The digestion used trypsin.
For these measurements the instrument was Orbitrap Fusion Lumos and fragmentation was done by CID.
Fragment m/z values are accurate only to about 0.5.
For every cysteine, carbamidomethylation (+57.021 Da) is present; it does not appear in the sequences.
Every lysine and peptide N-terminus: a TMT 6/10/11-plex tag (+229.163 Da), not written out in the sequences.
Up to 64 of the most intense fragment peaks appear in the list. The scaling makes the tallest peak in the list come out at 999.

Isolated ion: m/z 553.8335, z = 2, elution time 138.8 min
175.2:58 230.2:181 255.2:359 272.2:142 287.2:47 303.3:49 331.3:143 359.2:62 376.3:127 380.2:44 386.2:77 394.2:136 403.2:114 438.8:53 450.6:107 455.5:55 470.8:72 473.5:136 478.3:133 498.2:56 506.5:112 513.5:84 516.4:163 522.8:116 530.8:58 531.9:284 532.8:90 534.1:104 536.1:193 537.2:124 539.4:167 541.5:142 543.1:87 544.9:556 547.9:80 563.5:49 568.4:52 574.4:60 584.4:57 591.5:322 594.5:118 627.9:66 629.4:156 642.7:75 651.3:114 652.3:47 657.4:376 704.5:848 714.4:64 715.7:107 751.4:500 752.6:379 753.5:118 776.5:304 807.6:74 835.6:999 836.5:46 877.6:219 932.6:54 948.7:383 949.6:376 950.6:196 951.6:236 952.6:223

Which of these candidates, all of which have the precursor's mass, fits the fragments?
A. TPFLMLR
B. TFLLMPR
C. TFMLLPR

Choice B (TFLLMPR). b and y ions matched: 5 for A, 12 for B and 9 for C.

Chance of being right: 0.99
Ions assigned: y1 = 175.2; y2-NH3 = 255.2; y2 = 272.2; a1 = 303.3; b1 = 331.3; y3-NH3 = 386.2; y3 = 403.2; b2 = 478.3; y4 = 516.4; precursor-H2O++ = 544.9; a3 = 563.5; b3-NH3 = 574.4; b3 = 591.5; y5 = 629.4; b4 = 704.5; y6 = 776.5; a5 = 807.6; b5 = 835.6; b5 isotope = 836.5; b6 = 932.6